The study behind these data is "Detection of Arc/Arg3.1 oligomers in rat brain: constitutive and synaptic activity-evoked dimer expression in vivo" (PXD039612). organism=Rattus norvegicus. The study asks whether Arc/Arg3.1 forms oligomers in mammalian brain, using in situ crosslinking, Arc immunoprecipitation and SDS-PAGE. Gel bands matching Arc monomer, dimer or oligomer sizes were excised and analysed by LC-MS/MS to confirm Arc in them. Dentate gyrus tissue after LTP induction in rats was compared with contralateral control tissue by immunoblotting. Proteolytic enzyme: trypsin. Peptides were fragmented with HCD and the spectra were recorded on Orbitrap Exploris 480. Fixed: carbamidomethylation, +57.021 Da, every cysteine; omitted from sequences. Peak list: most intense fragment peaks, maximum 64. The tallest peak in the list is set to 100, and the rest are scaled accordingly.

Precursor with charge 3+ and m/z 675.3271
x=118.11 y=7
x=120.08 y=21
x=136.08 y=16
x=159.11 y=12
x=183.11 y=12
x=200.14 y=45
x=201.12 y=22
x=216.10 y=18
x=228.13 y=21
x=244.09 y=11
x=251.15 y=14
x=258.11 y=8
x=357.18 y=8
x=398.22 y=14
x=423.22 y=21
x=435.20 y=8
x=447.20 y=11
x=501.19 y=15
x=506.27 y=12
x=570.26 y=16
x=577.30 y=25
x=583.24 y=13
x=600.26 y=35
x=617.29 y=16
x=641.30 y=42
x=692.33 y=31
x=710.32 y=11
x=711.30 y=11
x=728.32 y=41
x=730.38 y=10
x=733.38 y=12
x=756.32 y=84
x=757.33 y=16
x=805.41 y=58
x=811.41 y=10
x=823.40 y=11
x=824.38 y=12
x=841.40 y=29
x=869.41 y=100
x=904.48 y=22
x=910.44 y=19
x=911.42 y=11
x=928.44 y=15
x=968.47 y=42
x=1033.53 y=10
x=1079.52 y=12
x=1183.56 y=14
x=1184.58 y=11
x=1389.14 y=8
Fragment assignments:
- y3, 423.22
- y4, 570.26
- y5, 641.30
- y6, 756.32
- y7, 869.41
- y7++, 435.20
- y8, 968.47
- y10, 1183.56
- b2, 228.13
- b5, 600.26
- b6, 728.32
- b7, 841.40
- b8, 928.44
- y5-CH4SO, 577.30
- y6-CH4SO, 692.33
- y7-CH4SO, 805.41
- y8-CH4SO, 904.48
- b5-NH3, 583.24
- b6-H2O, 710.32
- b6-NH3, 711.30
- b7-H2O, 823.40
- b7-NH3, 824.38
- a2, 200.14
- internal LS-H2O, 183.11
- internal LS, 201.12
- internal SQ, 216.10
- internal DQ, 244.09
- internal QE, 258.11
- internal LDQ, 357.18
- Imm-F, 120.08
Top candidate: NLDQEQLSQVLDAM[Oxidation]FEK
Probability correct: 0.99
Chemical formula: C86H138N22O32S; Matched intensity: 77%; Cleavages seen: 11 of 16; Source protein: cAMP-dependent protein kinase type II-alpha regulatory subunit (Prkar2a, P12368); Location: 139-155; Protein's organism: Rattus norvegicus; Order not fixed by the main ion series: N1-L2, D3-E5, F15-K17